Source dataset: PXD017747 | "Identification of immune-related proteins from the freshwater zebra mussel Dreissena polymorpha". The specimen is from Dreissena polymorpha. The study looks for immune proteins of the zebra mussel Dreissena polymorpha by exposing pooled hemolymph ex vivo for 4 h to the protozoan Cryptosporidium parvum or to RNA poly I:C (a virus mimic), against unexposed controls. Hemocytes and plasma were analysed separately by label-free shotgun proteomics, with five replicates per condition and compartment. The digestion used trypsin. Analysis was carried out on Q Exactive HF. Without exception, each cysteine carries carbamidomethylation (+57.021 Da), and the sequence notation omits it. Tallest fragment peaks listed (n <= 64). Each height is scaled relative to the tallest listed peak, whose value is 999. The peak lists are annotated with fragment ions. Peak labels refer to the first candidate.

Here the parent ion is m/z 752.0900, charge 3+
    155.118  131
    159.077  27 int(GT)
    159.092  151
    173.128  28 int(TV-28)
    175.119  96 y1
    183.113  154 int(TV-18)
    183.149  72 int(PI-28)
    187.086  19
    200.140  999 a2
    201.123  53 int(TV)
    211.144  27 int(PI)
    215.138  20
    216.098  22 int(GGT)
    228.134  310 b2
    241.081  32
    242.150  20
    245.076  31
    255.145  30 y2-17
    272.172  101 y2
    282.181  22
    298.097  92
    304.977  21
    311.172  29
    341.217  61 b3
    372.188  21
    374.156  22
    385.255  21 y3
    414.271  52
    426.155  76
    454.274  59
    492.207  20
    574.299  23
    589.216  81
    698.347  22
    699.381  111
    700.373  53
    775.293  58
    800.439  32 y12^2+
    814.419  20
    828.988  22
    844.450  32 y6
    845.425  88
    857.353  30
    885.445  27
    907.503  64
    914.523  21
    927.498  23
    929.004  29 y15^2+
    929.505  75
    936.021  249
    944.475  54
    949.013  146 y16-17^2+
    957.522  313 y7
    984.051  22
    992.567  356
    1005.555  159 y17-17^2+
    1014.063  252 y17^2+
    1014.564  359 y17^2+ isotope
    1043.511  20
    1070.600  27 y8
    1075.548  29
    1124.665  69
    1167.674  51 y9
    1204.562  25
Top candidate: NILGGTVFREPIICQK(carb)IPR (outside chance)